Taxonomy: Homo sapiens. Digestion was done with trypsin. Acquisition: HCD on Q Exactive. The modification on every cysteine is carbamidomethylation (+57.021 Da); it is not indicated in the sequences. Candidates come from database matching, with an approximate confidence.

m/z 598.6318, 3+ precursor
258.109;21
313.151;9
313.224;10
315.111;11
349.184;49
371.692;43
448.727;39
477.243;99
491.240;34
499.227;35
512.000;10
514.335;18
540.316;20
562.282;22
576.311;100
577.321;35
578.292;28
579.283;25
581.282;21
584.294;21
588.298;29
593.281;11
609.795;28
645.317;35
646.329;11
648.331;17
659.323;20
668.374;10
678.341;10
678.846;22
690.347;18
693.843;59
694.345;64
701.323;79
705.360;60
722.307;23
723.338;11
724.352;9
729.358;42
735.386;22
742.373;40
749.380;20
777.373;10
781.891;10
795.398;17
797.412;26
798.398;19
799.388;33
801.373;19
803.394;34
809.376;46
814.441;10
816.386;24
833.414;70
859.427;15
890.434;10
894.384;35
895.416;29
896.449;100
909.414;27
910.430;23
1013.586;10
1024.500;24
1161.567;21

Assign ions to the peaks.
y3 +SSR at 349.184, y4 +Q at 477.243, y5 +V at 576.311, y6 +E at 705.360, y7 +Q at 833.414, b3 +KAL at 313.224, b7 at 814.441, b10^2 +M(ox)QE at 609.795, b11^2 +V at 659.323, y7-NH3 at 816.386, b5-NH3 at 540.316, b6-NH3 at 668.374, b7-NH3 at 797.412

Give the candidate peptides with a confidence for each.
KALSR(cit)QEM(ox)QEVQSSR
Probability correct: 0.95
Close rivals: none

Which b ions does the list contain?
b3, b7, b10 and b11.

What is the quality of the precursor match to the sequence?
Calculation gives m/z 598.6319, hence an error of -0.1 ppm.

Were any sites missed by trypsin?
1 in total, after K1.